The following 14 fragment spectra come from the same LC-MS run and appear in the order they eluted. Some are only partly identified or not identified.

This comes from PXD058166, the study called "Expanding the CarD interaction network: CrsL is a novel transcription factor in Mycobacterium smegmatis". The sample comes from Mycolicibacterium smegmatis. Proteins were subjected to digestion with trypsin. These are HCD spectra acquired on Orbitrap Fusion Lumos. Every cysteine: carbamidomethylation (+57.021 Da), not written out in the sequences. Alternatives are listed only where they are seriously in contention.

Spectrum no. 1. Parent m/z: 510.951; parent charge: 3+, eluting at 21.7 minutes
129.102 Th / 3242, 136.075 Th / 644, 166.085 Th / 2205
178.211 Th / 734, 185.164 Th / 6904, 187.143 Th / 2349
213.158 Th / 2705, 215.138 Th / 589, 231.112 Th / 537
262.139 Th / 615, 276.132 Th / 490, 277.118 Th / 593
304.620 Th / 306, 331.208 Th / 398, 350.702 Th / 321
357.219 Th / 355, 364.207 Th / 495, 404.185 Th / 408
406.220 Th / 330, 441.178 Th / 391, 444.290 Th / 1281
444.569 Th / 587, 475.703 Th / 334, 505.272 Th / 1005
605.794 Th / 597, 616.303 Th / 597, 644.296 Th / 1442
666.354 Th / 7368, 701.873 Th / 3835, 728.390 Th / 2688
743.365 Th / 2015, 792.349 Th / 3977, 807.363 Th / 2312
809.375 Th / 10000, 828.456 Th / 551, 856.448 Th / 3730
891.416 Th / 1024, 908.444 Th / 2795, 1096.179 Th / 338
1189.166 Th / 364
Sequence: KAPYRNEIDLVGR
Estimated confidence: 90%
Lower-ranked matches: nothing close
PTMs: none; Chemical formula: C67H111N21O20; Matched intensity: 20%; Cleavages seen: 4 of 12
Fragment annotation: 136.075 (imm Y), 331.208 (y3), 444.290 (y4), 505.272 (prec-17(3+)), 666.354 (y11(2+)), 701.873 (y12(2+))
Looks chimeric with: IVTREEQF, charge 2, m/z 511.27; its peaks: 166.085 (y1), 213.158 (b2), 728.390 (b6), 809.375 (y6), 856.448 (b7), 908.444 (y7)

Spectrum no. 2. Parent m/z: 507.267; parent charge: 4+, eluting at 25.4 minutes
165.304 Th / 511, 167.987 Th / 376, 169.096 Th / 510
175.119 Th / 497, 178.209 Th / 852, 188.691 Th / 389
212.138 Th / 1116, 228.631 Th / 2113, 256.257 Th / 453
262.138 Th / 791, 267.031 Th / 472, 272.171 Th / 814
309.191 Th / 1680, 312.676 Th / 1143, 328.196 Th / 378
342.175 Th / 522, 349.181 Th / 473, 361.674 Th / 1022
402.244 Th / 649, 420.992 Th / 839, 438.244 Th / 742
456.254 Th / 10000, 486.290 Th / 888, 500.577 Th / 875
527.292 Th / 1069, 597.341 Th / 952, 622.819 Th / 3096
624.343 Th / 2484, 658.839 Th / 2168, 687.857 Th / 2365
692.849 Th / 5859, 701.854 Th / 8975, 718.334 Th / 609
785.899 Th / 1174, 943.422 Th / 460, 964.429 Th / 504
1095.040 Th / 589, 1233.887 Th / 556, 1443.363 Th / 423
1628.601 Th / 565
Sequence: RINFEGREIEASPAPSPR
Estimated confidence: 90%
Lower-ranked matches: nothing close
PTMs: none; Chemical formula: C87H140N28O28; Matched intensity: 65%; Cleavages seen: 6 of 17
Fragment annotation: 169.096 (int(PA)), 175.119 (y1), 228.631 (y4(2+)), 272.171 (y2), 312.676 (y6(2+)), 342.175 (y3-17), 438.244 (y4-18), 456.254 (y4), 527.292 (y5), 622.819 (b10(2+)), 624.343 (y6), 692.849 (b12-18(2+)), 701.854 (b12(2+)), 785.899 (b14(2+))

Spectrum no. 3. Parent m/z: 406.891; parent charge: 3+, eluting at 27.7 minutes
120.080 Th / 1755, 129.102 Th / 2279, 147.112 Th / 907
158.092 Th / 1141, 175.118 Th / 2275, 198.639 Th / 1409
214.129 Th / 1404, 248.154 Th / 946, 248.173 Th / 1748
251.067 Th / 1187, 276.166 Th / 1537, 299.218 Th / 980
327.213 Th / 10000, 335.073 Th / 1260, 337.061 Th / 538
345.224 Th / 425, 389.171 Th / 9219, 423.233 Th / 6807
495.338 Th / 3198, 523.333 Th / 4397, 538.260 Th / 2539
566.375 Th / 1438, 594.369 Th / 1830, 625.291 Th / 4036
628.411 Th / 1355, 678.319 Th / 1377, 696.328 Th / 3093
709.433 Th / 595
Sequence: GRLPVASDFTR
Estimated confidence: 99%
Lower-ranked matches: nothing close
PTMs: none; Chemical formula: C53H87N17O16; Matched intensity: 69%; Cleavages seen: 8 of 10
Fragment annotation: 120.080 (imm F), 158.092 (y1-17), 175.118 (y1), 214.129 (b2), 276.166 (y2), 299.218 (a3), 327.213 (b3), 423.233 (y3), 495.338 (a5), 523.333 (b5), 538.260 (y4), 566.375 (a6), 594.369 (b6), 625.291 (y5), 678.319 (y6-18), 696.328 (y6)

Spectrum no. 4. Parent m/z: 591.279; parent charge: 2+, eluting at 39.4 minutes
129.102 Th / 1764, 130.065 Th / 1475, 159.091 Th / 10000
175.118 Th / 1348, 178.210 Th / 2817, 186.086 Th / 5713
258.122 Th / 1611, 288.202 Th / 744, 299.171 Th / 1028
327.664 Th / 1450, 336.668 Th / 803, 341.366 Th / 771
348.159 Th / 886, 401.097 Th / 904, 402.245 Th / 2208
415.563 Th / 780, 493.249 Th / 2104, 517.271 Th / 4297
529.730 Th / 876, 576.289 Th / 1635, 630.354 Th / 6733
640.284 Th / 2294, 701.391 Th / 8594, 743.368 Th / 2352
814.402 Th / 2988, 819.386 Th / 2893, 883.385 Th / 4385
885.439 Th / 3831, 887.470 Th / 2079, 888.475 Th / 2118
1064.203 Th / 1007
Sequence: ANLGWM[+15.9949]FGNR
Estimated confidence: 99%
Lower-ranked matches: nothing close
PTMs: oxidation on M6; Chemical formula: C52H76N16O14S; Matched intensity: 38%; Cleavages seen: 5 of 9
Fragment annotation: 159.091 (imm W), 175.118 (y1), 186.086 (b2), 299.171 (b3), 493.249 (y4), 576.289 (y5-64), 640.284 (y5), 819.386 (y7-64), 883.385 (y7)

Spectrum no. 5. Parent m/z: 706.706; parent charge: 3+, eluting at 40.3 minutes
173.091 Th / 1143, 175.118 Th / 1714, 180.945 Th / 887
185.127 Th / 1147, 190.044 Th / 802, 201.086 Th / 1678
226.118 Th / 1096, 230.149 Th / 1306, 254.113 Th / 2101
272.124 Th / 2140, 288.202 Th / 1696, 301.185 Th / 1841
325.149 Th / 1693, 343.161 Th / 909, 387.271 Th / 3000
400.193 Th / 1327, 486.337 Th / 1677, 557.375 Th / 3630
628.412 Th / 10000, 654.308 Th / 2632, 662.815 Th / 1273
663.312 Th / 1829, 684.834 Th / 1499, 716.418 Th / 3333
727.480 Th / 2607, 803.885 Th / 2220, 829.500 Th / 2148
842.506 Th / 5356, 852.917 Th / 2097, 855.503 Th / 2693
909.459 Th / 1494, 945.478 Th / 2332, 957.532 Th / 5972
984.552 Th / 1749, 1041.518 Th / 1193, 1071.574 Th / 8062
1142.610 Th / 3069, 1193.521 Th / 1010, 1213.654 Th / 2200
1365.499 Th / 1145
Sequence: TKALVADMSDQEIWNLKR
Estimated confidence: 90%
Lower-ranked matches: nothing close
PTMs: none; Chemical formula: C92H152N26O29S; Matched intensity: 15%; Cleavages seen: 6 of 17
Fragment annotation: 175.118 (y1), 230.149 (b2), 301.185 (b3), 716.418 (y5), 829.500 (y6), 852.917 (y14(2+)), 909.459 (y15(2+))
Looks chimeric with: EAAANDDVAAVVLR, charge 2, m/z 707.37; its peaks: 201.086 (b2), 272.124 (b3), 288.202 (y2), 343.161 (b4), 387.271 (y3), 486.337 (y4), 557.375 (y5), 628.412 (y6), 727.480 (y7), 842.506 (y8), 957.532 (y9), 1071.574 (y10), 1142.610 (y11), 1213.654 (y12)

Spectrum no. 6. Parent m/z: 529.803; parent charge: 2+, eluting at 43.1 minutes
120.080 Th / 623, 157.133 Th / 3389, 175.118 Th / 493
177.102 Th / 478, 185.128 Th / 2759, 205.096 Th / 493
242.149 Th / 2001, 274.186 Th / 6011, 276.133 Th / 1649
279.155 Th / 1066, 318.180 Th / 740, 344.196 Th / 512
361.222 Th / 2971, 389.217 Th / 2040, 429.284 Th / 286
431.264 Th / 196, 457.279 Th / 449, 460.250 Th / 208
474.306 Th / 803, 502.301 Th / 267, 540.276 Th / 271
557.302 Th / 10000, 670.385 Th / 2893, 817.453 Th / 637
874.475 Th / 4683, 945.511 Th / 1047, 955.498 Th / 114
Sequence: LAGFLPADVR
Estimated confidence: 99%
Lower-ranked matches: nothing close
PTMs: none; Chemical formula: C49H79N13O13; Matched intensity: 97%; Cleavages seen: 9 of 9
Fragment annotation: 120.080 (imm F), 157.133 (a2), 175.118 (y1), 177.102 (int(GF-28)), 185.128 (b2), 205.096 (int(GF)), 242.149 (b3), 274.186 (y2), 276.133 (int(AGF)), 279.155 (y5(2+)), 318.180 (int(GFL)), 361.222 (a4), 389.217 (b4), 460.250 (y4), 474.306 (a5), 502.301 (b5), 540.276 (y5-17), 557.302 (y5), 670.385 (b7), 817.453 (y7), 874.475 (y8), 945.511 (y9)

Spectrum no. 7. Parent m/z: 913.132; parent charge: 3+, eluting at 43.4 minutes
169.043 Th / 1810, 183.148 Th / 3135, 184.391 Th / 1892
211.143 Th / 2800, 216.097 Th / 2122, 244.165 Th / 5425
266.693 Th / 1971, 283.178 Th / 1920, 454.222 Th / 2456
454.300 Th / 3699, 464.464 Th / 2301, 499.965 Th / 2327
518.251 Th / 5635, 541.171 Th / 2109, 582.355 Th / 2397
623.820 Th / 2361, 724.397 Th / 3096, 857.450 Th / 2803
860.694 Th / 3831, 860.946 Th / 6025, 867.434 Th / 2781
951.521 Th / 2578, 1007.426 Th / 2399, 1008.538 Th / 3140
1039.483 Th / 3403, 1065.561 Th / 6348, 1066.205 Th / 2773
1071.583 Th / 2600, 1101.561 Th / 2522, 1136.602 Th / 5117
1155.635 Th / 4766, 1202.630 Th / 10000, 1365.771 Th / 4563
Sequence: ARSEVLNSTLEDQSAAGGGAVSFTTLR
Estimated confidence: 90%
Lower-ranked matches: nothing close
PTMs: none; Chemical formula: C114H189N35O43; Matched intensity: 23%; Cleavages seen: 7 of 26
Fragment annotation: 724.397 (y6), 857.450 (b8), 951.521 (y9), 1008.538 (y10), 1065.561 (y11), 1071.583 (b10), 1136.602 (y12)

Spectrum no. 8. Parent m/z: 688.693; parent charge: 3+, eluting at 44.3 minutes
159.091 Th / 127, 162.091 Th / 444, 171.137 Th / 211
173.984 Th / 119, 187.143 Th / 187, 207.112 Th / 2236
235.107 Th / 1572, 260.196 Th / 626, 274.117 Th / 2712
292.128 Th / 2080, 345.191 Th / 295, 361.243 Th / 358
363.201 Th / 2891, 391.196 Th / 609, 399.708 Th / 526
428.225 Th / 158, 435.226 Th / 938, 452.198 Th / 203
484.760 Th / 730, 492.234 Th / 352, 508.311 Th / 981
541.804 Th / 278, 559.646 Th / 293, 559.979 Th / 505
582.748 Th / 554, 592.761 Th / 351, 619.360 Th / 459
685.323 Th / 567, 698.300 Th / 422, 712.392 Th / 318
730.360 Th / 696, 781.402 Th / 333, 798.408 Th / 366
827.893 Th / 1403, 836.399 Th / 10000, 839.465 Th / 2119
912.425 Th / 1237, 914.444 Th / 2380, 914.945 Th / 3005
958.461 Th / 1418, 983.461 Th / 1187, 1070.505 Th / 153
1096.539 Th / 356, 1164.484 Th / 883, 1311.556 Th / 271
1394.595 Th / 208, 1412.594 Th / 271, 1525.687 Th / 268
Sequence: RDGDQILAVIAGSAVNHDGR
Estimated confidence: 90%
Lower-ranked matches: nothing close
PTMs: none; Chemical formula: C85H142N30O30; Matched intensity: 14%; Cleavages seen: 6 of 19
Fragment annotation: 391.196 (b7-17(2+)), 399.708 (b7(2+)), 435.226 (b8(2+)), 484.760 (b9(2+)), 492.234 (y10(2+)), 685.323 (b6), 798.408 (b7), 912.425 (y9), 983.461 (y10), 1096.539 (y11)

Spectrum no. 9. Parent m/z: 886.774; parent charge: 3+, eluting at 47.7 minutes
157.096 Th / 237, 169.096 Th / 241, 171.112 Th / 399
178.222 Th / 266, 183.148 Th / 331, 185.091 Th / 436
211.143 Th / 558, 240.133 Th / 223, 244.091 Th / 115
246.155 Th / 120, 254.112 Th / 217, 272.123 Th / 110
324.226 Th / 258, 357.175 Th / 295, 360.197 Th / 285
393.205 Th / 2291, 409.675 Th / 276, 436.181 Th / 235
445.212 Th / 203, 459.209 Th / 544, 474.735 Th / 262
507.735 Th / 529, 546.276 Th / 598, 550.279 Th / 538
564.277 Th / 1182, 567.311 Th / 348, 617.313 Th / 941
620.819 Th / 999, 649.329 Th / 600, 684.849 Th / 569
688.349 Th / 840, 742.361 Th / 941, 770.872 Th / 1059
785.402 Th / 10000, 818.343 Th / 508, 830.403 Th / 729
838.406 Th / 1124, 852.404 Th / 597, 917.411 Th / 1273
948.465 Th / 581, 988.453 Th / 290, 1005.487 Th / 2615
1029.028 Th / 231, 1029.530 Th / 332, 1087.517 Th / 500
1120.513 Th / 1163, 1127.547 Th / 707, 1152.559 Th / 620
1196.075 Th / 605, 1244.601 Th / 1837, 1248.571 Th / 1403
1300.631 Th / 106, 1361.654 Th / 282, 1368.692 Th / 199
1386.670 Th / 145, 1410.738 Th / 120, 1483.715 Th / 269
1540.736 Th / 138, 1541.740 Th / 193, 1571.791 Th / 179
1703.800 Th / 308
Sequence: AVPSSCTERVPLLGADGYPAAWNAR
Estimated confidence: 99%
Lower-ranked matches: nothing close
PTMs: only the fixed ones; Chemical formula: C116H180N34O36S; Matched intensity: 69%; Cleavages seen: 17 of 24
Fragment annotation: 157.096 (int(PS-28)), 169.096 (int(PA)), 171.112 (b2), 183.148 (int(PL-28)), 185.091 (int(PS)), 211.143 (int(PL)), 240.133 (int(PAA)), 244.091 (int(GAD)), 246.155 (y2), 254.112 (int(PSS-18)), 272.123 (int(PSS)), 324.226 (int(PLL)), 357.175 (int(LGAD)), 360.197 (y3), 393.205 (y7(2+)), 474.735 (y8(2+)), 546.276 (y4), 567.311 (int(PLLGAD)), 617.313 (y5), 649.329 (b12(2+)), 688.349 (y6), 785.402 (y7), 948.465 (y8), 988.453 (b9), 1005.487 (y9), 1029.028 (y19(2+)), 1029.530 (y19(2+) isotope), 1087.517 (b10), 1120.513 (y10), 1152.559 (y21(2+)), 1196.075 (y22(2+)), 1244.601 (y23(2+)), 1248.571 (y12), 1361.654 (y13), 1410.738 (b13), 1571.791 (y15)

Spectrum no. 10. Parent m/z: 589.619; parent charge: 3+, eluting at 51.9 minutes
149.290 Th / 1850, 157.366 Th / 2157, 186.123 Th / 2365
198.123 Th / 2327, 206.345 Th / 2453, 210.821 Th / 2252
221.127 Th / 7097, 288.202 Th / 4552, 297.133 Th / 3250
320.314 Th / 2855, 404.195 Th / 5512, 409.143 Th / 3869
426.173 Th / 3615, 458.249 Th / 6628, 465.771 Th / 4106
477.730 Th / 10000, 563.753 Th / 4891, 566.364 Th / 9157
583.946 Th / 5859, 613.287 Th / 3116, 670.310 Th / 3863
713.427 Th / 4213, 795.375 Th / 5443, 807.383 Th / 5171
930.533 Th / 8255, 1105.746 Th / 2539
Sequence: QWINVGDFPDHPWR
Estimated confidence: 90%
Lower-ranked matches: nothing close
PTMs: none; Chemical formula: C83H111N23O21; Matched intensity: 41%; Cleavages seen: 6 of 13
Fragment annotation: 297.133 (b2-18), 404.195 (y6(2+)), 458.249 (y3), 477.730 (y7(2+)), 563.753 (y9(2+)), 613.287 (y10(2+)), 670.310 (y11(2+)), 795.375 (b7-18), 807.383 (y6)

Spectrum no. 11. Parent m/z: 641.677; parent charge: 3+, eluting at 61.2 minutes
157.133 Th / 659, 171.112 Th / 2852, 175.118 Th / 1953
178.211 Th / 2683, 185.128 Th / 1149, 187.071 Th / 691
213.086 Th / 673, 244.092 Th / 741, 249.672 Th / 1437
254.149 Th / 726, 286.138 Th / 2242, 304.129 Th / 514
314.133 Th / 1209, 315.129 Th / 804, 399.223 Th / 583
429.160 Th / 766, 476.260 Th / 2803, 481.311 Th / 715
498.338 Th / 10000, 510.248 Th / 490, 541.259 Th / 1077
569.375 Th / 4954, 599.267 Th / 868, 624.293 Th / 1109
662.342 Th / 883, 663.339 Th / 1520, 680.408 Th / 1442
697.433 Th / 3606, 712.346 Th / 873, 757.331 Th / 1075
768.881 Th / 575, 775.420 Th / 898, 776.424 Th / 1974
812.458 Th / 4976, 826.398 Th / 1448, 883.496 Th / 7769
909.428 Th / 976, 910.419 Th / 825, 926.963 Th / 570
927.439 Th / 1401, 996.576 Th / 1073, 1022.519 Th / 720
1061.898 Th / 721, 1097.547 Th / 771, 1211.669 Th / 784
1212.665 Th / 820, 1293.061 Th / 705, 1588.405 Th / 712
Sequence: GLDPDTINTLADQAPLLR
Estimated confidence: 99%
Lower-ranked matches: nothing close
PTMs: none; Chemical formula: C83H139N23O29; Matched intensity: 75%; Cleavages seen: 12 of 17
Fragment annotation: 157.133 (int(LA-28)), 171.112 (b2), 175.118 (y1), 185.128 (int(LA)), 187.071 (int(AD)), 213.086 (int(DP)), 244.092 (int(DQ)), 249.672 (y4(2+)), 286.138 (b3), 314.133 (int(PDT)), 315.129 (int(ADQ)), 429.160 (int(DPDT)), 481.311 (y4-17), 498.338 (y4), 541.259 (int(PDTIN)), 569.375 (y5), 599.267 (b6), 680.408 (y6-17), 697.433 (y6), 712.346 (b7), 812.458 (y7), 826.398 (b8), 883.496 (y8), 909.428 (b9-18), 910.419 (b9-17), 927.439 (b9), 996.576 (y9), 1022.519 (b10-18), 1211.669 (y11), 1212.665 (y11 isotope)

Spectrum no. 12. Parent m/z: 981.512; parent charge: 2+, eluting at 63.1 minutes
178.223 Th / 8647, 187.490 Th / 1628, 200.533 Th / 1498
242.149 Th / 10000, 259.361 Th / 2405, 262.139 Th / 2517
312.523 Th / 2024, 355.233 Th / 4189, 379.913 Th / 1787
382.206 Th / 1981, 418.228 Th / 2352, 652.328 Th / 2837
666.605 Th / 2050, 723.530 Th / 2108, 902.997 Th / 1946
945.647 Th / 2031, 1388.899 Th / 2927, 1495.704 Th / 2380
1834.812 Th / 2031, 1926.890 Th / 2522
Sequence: GIAILSANGGDILDYAGVDK
Estimated confidence: 90%
Lower-ranked matches: nothing close
PTMs: none; Chemical formula: C86H140N22O30; Matched intensity: 37%; Cleavages seen: 5 of 19
Fragment annotation: 242.149 (b3), 262.139 (y2), 355.233 (b4), 418.228 (y4), 652.328 (y6)

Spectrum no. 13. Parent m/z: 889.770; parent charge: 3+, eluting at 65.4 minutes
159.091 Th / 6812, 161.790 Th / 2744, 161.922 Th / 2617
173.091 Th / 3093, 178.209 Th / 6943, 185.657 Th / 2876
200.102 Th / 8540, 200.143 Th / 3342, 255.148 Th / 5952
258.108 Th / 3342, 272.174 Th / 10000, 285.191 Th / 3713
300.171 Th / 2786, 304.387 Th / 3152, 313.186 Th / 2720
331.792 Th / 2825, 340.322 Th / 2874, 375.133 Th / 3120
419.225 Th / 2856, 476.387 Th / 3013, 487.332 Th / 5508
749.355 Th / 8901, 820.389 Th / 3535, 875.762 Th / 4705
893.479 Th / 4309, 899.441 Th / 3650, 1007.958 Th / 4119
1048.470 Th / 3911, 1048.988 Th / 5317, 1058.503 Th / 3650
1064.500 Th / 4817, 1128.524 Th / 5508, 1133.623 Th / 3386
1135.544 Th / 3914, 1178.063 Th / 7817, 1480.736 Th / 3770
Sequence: GAALVEIMQDCPIFNDGSFDALRK
Estimated confidence: 90%
Lower-ranked matches: nothing close
PTMs: only the fixed ones; Chemical formula: C116H183N31O37S2; Matched intensity: 30%; Cleavages seen: 6 of 23
Fragment annotation: 200.102 (b3), 200.143 (y3-17(2+)), 285.191 (a4), 313.186 (b4), 375.133 (int(MQD)), 487.332 (y4), 820.389 (y14(2+)), 893.479 (y8), 1128.524 (y19(2+)), 1178.063 (y20(2+))

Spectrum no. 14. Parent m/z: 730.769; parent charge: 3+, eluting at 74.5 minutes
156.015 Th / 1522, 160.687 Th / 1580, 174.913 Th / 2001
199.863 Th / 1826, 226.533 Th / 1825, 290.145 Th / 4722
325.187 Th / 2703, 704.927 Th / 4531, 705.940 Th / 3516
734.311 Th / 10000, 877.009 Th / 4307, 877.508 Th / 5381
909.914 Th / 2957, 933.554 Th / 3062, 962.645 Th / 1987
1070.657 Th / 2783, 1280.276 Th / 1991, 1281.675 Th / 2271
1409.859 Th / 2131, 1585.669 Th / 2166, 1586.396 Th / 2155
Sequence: LPNISASVPQLLAAIKELQGK
Estimated confidence: 60%
Lower-ranked matches: nothing close
Fragment annotation: 325.187 (b3), 704.927 (y13(2+)), 877.009 (y17(2+)), 877.508 (y17(2+) isotope), 933.554 (y18(2+)), 1070.657 (y10)